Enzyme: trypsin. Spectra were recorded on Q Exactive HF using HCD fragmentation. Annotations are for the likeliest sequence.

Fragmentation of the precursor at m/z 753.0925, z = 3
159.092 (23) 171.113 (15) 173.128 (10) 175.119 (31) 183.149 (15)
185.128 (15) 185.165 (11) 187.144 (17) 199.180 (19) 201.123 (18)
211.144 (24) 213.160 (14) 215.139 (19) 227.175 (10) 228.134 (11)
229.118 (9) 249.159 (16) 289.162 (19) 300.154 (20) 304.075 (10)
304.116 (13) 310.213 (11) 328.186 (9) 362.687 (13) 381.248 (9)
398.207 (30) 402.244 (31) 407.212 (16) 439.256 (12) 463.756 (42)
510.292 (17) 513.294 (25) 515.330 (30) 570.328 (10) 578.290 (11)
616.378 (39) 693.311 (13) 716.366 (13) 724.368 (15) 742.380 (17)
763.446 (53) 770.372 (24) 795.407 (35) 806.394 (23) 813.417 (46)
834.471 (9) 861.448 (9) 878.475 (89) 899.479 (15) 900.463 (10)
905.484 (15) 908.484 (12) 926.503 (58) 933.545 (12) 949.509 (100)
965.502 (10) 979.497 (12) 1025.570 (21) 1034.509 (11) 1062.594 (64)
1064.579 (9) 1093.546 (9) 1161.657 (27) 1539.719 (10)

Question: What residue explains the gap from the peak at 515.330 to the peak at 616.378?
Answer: Delta = 101.048; match: threonine (T) (residue mass 101.048).

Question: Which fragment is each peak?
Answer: 175.119 y1, 289.162 y2, 402.244 y3, 515.330 y4, 616.378 y5, 763.446 y6, 878.475 y7, 949.509 y8, 1062.594 y9, 1161.657 y10, 171.113 b2, 381.248 b4, 861.448 y7-NH3, 300.154 internal-VEA, 310.213 internal-VPI, 439.256 internal-PIVE, 510.292 internal-PIVEA

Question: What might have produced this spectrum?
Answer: AVPIVEAMTALVLADFTLINR (confident)

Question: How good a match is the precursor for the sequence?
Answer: Since the calculated m/z is 753.0923, the error works out to +0.2 ppm.

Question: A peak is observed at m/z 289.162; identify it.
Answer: The ion y2 accounts for m/z 289.162: the last 2 residues (NR), charge 1+.

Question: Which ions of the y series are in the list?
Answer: y1, y2, y3, y4, y5, y6, y7, y8, y9 and y10.